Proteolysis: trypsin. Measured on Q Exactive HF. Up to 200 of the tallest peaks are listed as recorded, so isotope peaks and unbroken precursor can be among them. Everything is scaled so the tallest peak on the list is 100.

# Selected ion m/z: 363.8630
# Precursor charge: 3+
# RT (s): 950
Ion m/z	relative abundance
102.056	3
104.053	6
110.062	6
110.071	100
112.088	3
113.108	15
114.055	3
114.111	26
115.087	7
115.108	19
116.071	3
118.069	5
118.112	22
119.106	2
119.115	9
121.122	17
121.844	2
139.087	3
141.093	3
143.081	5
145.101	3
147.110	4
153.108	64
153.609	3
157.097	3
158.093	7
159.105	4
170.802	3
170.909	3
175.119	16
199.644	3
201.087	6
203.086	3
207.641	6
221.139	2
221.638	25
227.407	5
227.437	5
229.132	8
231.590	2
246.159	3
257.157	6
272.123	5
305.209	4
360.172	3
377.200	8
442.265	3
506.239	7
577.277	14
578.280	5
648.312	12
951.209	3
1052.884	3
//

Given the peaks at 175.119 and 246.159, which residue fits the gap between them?
Here the gap is 71.040, a match for alanine (A) with its residue mass of 71.037.

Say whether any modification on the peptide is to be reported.
Yes, record an iTRAQ 8-plex tag on the N-terminus.

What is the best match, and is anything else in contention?
(+304.21)-HAAEMAR (very strong)

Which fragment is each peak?
immonium H (110.071), reporter ion (114.111), b1++ (221.638), reporter ion (118.112), reporter ion (115.108), reporter ion (121.122), y1 (175.119), reporter ion (113.108), y5 (577.277), y6 (648.312), reporter ion (119.115), y3 (377.200), y2-NH3 (229.132), y4 (506.239), internal AA-CO (115.087), y1-NH3 (158.093), b2++ (257.157), internal AE (201.087), immonium M (104.053), internal AAE (272.123), internal AA (143.081), y5 13C (578.280), internal MA (203.086), y3-NH3 (360.172), immonium E (102.056), b1 (442.265), y2 (246.159), immonium R-NH3 (112.088), reporter ion (119.106)

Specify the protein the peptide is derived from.
Nestin (A0A8C2NH44), residues 75 to 81 (shared; other genes: 2).

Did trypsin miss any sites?
Missed sites: 0.